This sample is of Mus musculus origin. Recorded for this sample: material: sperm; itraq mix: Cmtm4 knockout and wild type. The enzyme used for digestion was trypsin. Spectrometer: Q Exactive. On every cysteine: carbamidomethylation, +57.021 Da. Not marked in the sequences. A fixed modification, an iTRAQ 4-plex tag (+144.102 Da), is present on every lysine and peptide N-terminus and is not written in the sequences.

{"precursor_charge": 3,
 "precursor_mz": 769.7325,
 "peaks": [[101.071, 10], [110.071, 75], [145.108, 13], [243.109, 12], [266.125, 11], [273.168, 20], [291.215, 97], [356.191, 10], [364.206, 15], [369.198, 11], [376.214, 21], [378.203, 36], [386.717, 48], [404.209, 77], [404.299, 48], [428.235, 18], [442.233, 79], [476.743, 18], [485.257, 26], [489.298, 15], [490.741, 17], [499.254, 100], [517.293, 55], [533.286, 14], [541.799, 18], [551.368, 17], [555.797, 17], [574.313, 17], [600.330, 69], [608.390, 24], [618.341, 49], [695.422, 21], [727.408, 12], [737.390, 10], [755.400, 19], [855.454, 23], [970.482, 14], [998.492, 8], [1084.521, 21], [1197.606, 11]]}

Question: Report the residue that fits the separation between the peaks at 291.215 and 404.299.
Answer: A residue mass of 113.084, that of leucine or isoleucine (L/I), matches the observed gap of 113.084.

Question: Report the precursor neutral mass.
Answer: 2306.176 Da; that is (m/z − 1.00728) times 3.

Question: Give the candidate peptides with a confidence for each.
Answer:
1. GAMITHQNIINDCSGFIK | 99%

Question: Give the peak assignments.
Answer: 291.215 -> y1+; 404.299 -> y2+; 551.368 -> y3+; 608.390 -> y4+; 695.422 -> y5+; 855.454 -> y6+; 970.482 -> y7+; 1084.521 -> y8+; 1197.606 -> y9+; 273.168 -> b2+; 404.209 -> b3+; 517.293 -> b4+; 618.341 -> b5+; 755.400 -> b6+; 378.203 -> b6++; 442.233 -> b7++; 499.254 -> b8++; 555.797 -> b9++; 476.743 -> y7-H2O++; 600.330 -> b5-H2O+; 737.390 -> b6-H2O+; 369.198 -> b6-H2O++; 490.741 -> b8-NH3++; 376.214 -> a3+; 489.298 -> a4+; 727.408 -> a6+; 243.109 -> int QN; 266.125 -> int HQ; 356.191 -> int QNI; 101.071 -> Imm-Q; 110.071 -> Imm-H; 145.108 -> intact tag

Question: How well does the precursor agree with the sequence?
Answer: The error is +0.1 ppm, given a calculated m/z of 769.7324.

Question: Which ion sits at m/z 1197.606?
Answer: Peak m/z 1197.606 -> y9+: the last 9 residues (INDCSGFIK), charge 1+.

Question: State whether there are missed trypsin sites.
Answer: Zero.

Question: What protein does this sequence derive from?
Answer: Long-chain-fatty-acid--CoA ligase 1 (Acsl1, P41216), residues 286 to 303.